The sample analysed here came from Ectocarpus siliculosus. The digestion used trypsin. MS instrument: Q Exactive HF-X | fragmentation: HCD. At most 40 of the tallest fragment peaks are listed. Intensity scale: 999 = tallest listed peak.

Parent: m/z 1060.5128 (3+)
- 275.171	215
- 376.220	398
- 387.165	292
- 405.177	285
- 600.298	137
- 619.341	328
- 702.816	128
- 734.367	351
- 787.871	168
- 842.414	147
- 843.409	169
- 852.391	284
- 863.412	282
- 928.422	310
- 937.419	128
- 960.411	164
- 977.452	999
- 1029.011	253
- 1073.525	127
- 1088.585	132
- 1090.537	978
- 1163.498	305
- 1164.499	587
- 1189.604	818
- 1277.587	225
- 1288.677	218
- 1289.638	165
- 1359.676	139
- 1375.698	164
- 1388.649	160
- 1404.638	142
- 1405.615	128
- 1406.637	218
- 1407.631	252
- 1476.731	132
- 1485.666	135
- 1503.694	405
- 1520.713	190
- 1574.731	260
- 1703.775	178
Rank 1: EFQLEELEDRDVAETSVVLNEDGSVTAGK
Probability correct: 0.99
Modifications: none; Chemical formula: C134H215N35O54; Calculated mass: 3178.5154 Da; Error: +0.4 ppm; Matched intensity: 63%; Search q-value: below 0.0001; Species: Ectocarpus siliculosus; Residues the ladder does not order: E1-Q3, L4-D11, G23-V25, A27-K29
Fragment matches:
977.452: y10
1090.537: y11
1189.604: y12
1503.694: b12
376.220: y4
734.367: y8
619.341: y7
387.165: b3-H2O
405.177: b3
852.391: b14 2+
863.412: y9
1574.731: b13
1288.677: y13
275.171: y3
1703.775: b14
787.871: b13 2+
1375.698: y14
1404.638: b11
702.816: b11 2+
937.419: b16-H2O 2+